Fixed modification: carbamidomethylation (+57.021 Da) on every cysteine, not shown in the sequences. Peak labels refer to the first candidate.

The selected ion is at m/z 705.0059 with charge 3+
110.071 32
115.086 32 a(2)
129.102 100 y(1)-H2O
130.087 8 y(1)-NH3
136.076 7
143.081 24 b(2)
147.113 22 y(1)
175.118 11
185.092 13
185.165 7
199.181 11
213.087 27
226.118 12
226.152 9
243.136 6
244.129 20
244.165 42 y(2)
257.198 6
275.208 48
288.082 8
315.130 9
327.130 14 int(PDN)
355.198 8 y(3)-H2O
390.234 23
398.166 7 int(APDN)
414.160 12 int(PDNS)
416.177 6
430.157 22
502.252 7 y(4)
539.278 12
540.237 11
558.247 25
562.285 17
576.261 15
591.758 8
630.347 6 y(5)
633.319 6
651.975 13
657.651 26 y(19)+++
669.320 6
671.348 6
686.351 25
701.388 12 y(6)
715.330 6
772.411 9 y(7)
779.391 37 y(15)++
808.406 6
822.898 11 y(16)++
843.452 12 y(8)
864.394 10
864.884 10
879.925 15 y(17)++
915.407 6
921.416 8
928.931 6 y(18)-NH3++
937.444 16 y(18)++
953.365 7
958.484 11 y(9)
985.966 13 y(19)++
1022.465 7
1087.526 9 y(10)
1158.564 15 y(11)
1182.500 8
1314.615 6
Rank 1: AAPDNSPSSKAEDAAAKEEPK
Confidence: 0.99
Modifications: none
Formula: C87H141N25O36
Calculated monoisotopic mass: 2111.9971 Da
Precursor mass error: -0.6 ppm
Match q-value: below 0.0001

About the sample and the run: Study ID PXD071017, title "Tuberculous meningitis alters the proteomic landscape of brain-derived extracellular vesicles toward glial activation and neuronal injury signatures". Sample: Oryctolagus cuniculus. The sample: material: brain-derived extracellular vesicles. The protease here was trypsin. Instrument = Orbitrap Exploris 240.